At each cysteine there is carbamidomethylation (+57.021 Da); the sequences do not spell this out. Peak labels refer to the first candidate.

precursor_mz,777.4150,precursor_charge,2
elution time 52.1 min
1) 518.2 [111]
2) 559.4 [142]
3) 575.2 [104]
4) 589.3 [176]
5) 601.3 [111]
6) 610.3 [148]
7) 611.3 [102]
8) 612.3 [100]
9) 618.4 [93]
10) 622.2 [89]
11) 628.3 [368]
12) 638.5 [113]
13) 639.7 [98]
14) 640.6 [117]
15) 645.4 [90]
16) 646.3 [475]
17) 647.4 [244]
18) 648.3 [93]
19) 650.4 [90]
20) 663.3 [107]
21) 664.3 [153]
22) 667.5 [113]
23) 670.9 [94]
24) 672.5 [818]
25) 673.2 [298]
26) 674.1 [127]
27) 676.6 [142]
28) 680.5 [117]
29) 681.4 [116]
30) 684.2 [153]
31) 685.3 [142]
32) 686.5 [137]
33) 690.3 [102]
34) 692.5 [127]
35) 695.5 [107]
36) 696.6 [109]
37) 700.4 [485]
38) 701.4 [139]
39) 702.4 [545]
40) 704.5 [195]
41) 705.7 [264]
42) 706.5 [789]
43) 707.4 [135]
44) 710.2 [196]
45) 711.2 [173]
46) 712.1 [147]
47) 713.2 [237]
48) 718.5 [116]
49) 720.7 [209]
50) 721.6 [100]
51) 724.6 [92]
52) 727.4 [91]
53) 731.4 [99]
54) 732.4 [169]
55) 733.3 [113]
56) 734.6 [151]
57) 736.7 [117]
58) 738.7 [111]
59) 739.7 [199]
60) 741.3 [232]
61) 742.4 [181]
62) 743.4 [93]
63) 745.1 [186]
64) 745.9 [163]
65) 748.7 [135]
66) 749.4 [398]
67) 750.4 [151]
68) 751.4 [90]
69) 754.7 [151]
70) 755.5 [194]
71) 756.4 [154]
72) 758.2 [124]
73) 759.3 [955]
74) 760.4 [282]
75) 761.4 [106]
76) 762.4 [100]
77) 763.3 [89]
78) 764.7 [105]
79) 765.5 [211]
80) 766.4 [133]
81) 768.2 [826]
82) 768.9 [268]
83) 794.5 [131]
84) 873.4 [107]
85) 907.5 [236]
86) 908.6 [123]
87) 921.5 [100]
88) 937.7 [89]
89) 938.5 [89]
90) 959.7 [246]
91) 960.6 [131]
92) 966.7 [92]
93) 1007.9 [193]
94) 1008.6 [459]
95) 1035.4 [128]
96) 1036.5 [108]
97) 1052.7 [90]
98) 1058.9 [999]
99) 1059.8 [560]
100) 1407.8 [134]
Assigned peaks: 518.2 y4+, 610.3 b5+, 663.3 b6-H2O+, 768.2 precursor-H2O++, 794.5 b7+, 873.4 y7+, 907.5 b8+, 908.6 b8+ M+1, 1407.8 b12+
Suggested sequence: QRDPLALIEELEQ [0.90]
Modifications: none | Formula: C67H112N18O24 | Monoisotopic mass: 1552.8097 Da | Explained intensity: 10% | Bonds covered: 6 of 12 | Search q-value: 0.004

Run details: Mass spectrometer: Orbitrap Fusion ETD. Fragmentation method: CID. MS2 resolution: low (0.5 m/z tolerance). Source: synthetic peptides.